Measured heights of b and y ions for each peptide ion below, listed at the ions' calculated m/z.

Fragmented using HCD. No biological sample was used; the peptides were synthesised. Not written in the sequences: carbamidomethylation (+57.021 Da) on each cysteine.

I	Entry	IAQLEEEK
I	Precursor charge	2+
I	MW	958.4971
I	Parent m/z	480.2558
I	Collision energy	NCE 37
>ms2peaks
147.113,36 "y1+"
185.128,54 "b2+"
276.155,63 "y2+"
313.187,30 "b3+"
388.195,10 "y6++"
405.198,51 "y3+"
426.271,2 "b4+"
534.241,60 "y4+"
647.325,83 "y5+"
775.383,35 "y6+"
846.420,100 "y7+"

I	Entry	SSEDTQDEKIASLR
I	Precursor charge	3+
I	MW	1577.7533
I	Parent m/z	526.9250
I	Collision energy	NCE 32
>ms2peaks
175.071,31 "b2+"
175.119,14 "y1+"
288.203,5 "y2+"
304.114,2 "b3+"
344.229,5 "y6++"
375.235,22 "y3+"
408.751,9 "y7++"
419.141,2 "b4+"
446.272,56 "y4+"
466.264,9 "y8++"
520.189,1 "b5+"
530.293,16 "y9++"
559.356,46 "y5+"
580.817,67 "y10++"
638.331,100 "y11++"
687.451,23 "y6+"
702.852,98 "y12++"
746.368,37 "y13++"
816.494,22 "y7+"
931.521,36 "y8+"
1059.579,10 "y9+"
1160.627,2 "y10+"
1275.654,2 "y11+"

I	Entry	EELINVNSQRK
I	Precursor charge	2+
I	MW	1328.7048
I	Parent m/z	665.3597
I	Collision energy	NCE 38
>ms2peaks
147.113,7 "y1+"
259.092,100 "b2+"
366.212,2 "y6++"
372.177,29 "b3+"
423.233,7 "y7++"
479.775,6 "y8++"
485.261,3 "b4+"
518.305,14 "y4+"
632.347,49 "y5+"
731.416,46 "y6+"
812.415,2 "b7+"
845.459,99 "y7+"
958.543,35 "y8+"
1071.627,14 "y9+"

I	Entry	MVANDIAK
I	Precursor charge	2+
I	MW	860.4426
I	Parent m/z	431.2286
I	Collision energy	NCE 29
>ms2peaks
147.113,21 "y1+"
218.150,25 "y2+"
231.116,23 "b2+"
302.153,2 "b3+"
331.234,16 "y3+"
365.708,1 "y7++"
446.261,6 "y4+"
531.223,1 "b5+"
560.304,13 "y5+"
631.341,100 "y6+"
730.409,31 "y7+"

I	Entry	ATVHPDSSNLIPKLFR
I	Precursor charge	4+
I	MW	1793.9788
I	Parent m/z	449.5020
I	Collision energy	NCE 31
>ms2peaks
173.092,4 "b2+"
175.119,4 "y1+"
322.187,4 "y2+"
330.713,18 "y5++"
387.255,1 "y6++"
409.219,2 "b4+"
435.271,8 "y3+"
455.207,1 "b9++"
462.930,1 "y12+++"
508.616,3 "y13+++"
544.335,1 "y9++"
563.366,7 "y4+"
575.321,1 "y15+++"
587.851,3 "y10++"
621.299,1 "b6+"
645.364,2 "y11++"
660.419,100 "y5+"
693.891,19 "y12++"
708.331,1 "b7+"
762.420,1 "y13++"
773.503,9 "y6+"
795.363,1 "b8+"
886.587,3 "y7+"
909.406,6 "b9+"
1000.630,3 "y8+"
1022.490,1 "b10+"
1087.662,1 "y9+"
1174.694,2 "y10+"
1289.721,1 "y11+"

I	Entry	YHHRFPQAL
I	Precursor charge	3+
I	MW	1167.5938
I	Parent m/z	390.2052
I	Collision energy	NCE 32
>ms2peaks
132.102,74 "y1+"
203.139,19 "y2+"
297.648,15 "b4++"
301.130,100 "b2+"
371.183,36 "b5++"
419.709,23 "b6++"
483.738,47 "b7++"
594.290,16 "b4+"
741.358,14 "b5+"

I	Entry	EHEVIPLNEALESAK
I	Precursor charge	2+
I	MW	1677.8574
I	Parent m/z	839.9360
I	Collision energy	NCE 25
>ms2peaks
147.113,1 "y1+"
218.150,1 "y2+"
267.109,18 "b2+"
305.182,2 "y3+"
396.151,19 "b3+"
434.225,1 "y4+"
495.220,28 "b4+"
531.267,1 "b9++"
536.288,1 "y10++"
547.309,1 "y5+"
566.785,1 "b10++"
608.304,38 "b5+"
618.346,1 "y6+"
623.327,1 "b11++"
747.388,1 "y7+"
775.415,6 "y14++"
818.441,1 "b7+"
861.431,2 "y8+"
932.484,1 "b8+"
974.515,1 "y9+"
1061.526,1 "b9+"
1071.568,100 "y10+"
1132.563,1 "b10+"
1184.652,24 "y11+"
1245.647,1 "b11+"
1283.721,13 "y12+"
1374.690,1 "b12+"
1412.763,17 "y13+"

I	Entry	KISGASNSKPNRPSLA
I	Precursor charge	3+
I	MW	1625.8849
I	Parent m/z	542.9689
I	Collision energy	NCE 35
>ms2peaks
203.139,1 "y2+"
242.186,8 "b2+"
290.171,1 "y3+"
329.188,1 "y6++"
329.218,2 "b3+"
373.196,1 "b8++"
377.714,12 "y7++"
386.240,1 "b4+"
387.224,4 "y4+"
437.243,1 "b9++"
441.761,3 "y8++"
457.277,3 "b5+"
485.277,2 "y9++"
542.299,3 "y10++"
544.309,3 "b6+"
585.815,6 "y11++"
620.841,1 "b12++"
621.333,4 "y12++"
649.844,12 "y13++"
657.368,4 "y6+"
658.352,6 "b7+"
693.360,100 "y14++"
712.884,1 "b14++"
745.384,8 "b8+"
749.902,37 "y15++"
754.421,95 "y7+"
769.426,1 "b15++"
873.479,2 "b9+"
882.516,5 "y8+"
969.548,4 "y9+"
1083.591,2 "y10+"
1084.575,1 "b11+"
1170.623,1 "y11+"

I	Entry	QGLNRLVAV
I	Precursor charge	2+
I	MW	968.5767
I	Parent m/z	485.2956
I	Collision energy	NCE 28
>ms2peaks
118.086,48 "y1+"
186.087,10 "b2+"
189.123,100 "y2+"
285.161,4 "b5++"
288.192,4 "y3+"
299.171,8 "b3+"
341.703,19 "b6++"
391.238,19 "b7++"
426.756,34 "b8++"
557.377,9 "y5+"
569.315,7 "b5+"
671.420,32 "y6+"
682.399,23 "b6+"
781.468,55 "b7+"
784.504,27 "y7+"
841.525,35 "y8+"
852.505,23 "b8+"

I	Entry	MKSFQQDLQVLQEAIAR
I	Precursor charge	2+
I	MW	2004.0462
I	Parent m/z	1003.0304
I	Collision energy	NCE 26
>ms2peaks
175.119,41 "y1+"
246.156,22 "y2+"
359.240,20 "y3+"
430.277,19 "y4+"
622.302,23 "b5+"
687.378,47 "y6+"
750.360,18 "b6+"
800.462,77 "y7+"
865.387,25 "b7+"
899.531,59 "y8+"
937.510,100 "y16++"
978.471,17 "b8+"
1027.589,52 "y9+"
1106.530,19 "b9+"
1140.674,42 "y10+"
1205.598,31 "b10+"
1255.700,70 "y11+"
1383.759,81 "y12+"
1511.818,42 "y13+"
1658.886,35 "y14+"
1745.918,50 "y15+"

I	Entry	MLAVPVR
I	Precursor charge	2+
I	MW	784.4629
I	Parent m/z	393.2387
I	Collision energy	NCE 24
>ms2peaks
175.119,3 "y1+"
235.658,1 "y4++"
245.132,21 "b2+"
271.176,1 "y5++"
274.187,1 "y2+"
316.169,13 "b3+"
327.719,2 "y6++"
371.240,24 "y3+"
415.237,1 "b4+"
470.309,14 "y4+"
512.290,1 "b5+"
541.346,100 "y5+"
654.430,21 "y6+"

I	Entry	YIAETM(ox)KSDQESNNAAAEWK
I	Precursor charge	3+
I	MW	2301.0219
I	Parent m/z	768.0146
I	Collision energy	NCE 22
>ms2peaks
147.113,2 "y1+"
277.155,40 "b2+"
333.192,9 "y2+"
348.192,9 "b3+"
452.220,1 "y8++"
462.235,4 "y3+"
477.234,5 "b4+"
495.736,2 "y9++"
528.239,2 "b9++"
533.272,5 "y4+"
560.257,2 "y10++"
578.282,2 "b5+"
592.269,3 "b10++"
604.309,8 "y5+"
624.286,2 "y11++"
656.790,8 "b11++"
675.346,7 "y6+"
681.800,1 "y12++"
700.306,4 "b12++"
725.316,2 "y13++"
725.317,2 "b6+"
757.327,4 "b13++"
789.389,8 "y7+"
814.349,4 "b14++"
849.867,5 "b15++"
853.412,1 "b7+"
862.881,4 "y15++"
885.386,3 "b16++"
903.432,6 "y8+"
913.405,14 "y16++"
920.905,3 "b17++"
940.444,1 "b8+"
977.926,15 "y17++"
985.426,4 "b18++"
990.464,11 "y9+"
1013.445,100 "y18++"
1055.471,2 "b9+"
1069.987,3 "y19++"
1078.465,1 "b19++"
1119.506,4 "y10+"
1183.530,2 "b10+"
1247.565,1 "y11+"
1312.573,2 "b11+"
1399.605,1 "b12+"
1449.624,1 "y13+"

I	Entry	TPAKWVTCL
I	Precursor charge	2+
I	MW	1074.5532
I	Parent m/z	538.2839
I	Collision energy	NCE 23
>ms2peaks
132.102,71 "y1+"
199.108,19 "b2+"
292.133,93 "y2+"
393.180,43 "y3+"
472.737,72 "b8++"
487.760,100 "y8++"
683.388,58 "b6+"
784.435,58 "b7+"
877.460,44 "y7+"
944.466,38 "b8+"

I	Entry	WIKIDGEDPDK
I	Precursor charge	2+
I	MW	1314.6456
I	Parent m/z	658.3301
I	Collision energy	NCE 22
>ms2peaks
147.113,11 "y1+"
262.140,3 "y2+"
300.171,37 "b2+"
359.193,100 "y3+"
428.266,10 "b3+"
474.219,13 "y4+"
508.748,100 "y9++"
541.350,21 "b4+"
565.290,15 "y10++"
656.377,18 "b5+"
660.284,24 "y6+"
775.310,37 "y7+"
842.441,9 "b7+"
888.395,57 "y8+"
957.468,70 "b8+"
1016.490,80 "y9+"
1129.573,5 "y10+"
1169.547,10 "b10+"